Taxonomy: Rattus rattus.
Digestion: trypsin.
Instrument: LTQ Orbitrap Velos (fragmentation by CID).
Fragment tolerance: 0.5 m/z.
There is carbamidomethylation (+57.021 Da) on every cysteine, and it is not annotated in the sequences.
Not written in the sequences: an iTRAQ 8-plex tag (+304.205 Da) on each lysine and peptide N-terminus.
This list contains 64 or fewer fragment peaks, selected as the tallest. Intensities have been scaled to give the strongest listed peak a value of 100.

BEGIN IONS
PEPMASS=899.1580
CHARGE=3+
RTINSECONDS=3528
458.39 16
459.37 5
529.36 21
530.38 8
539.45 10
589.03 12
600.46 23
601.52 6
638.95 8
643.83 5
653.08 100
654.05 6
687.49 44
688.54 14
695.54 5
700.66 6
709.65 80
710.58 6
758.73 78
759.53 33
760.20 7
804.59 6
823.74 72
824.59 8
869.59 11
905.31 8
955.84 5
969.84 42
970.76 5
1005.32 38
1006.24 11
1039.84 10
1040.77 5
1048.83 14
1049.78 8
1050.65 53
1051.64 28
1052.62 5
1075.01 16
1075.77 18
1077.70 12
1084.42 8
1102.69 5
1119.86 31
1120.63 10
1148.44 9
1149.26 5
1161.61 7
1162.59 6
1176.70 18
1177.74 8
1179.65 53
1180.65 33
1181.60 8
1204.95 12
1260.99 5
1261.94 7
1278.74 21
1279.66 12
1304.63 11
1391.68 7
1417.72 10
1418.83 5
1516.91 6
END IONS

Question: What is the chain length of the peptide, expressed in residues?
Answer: The peptide has 22 residues.

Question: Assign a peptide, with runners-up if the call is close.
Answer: TRLEGSEVQLVEYEASAAGLIR - almost certain, 99%

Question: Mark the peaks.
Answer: 458.39 is y4 | 459.37 is y4 iso1 | 529.36 is y5 | 530.38 is y5 iso1 | 539.45 is b7^2 | 589.03 is b8^2 | 600.46 is y6 | 601.52 is y6 iso1 | 653.08 is b9^2 | 687.49 is y7 | 688.54 is y7 iso1 | 709.65 is b10^2 | 804.59 is b4 | 823.74 is b12^2 | 869.59 is y9-H2O | 905.31 is b13^2 | 969.84 is b14^2 | 1005.32 is b15^2 | 1039.84 is b16-H2O^2 | 1048.83 is b16^2 | 1050.65 is y10 | 1051.64 is y10 iso1 | 1077.70 is b7 | 1084.42 is b17^2 | 1119.86 is b18^2 | 1148.44 is b19^2 | 1161.61 is y11-H2O | 1176.70 is b8 | 1177.74 is b8 iso1 | 1179.65 is y11 | 1180.65 is y11 iso1 | 1204.95 is b20^2 | 1278.74 is y12 | 1279.66 is y12 iso1 | 1304.63 is b9 | 1391.68 is y13 | 1417.72 is b10 | 1418.83 is b10 iso1 | 1516.91 is b11

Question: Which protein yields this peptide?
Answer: Dipeptidyl peptidase 3 (Dpp3, O55096, Rattus norvegicus), residues 677 to 698 (other genes whose proteins hold it: 2).

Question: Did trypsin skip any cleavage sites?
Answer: The missed-cleavage count is 1, with no cut after R2.

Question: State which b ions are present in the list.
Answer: b4, b7, b8, b9, b10, b11, b12, b13, b14, b15, b16, b17, b18, b19 and b20.

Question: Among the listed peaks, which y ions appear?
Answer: y4, y5, y6, y7, y10, y11, y12 and y13.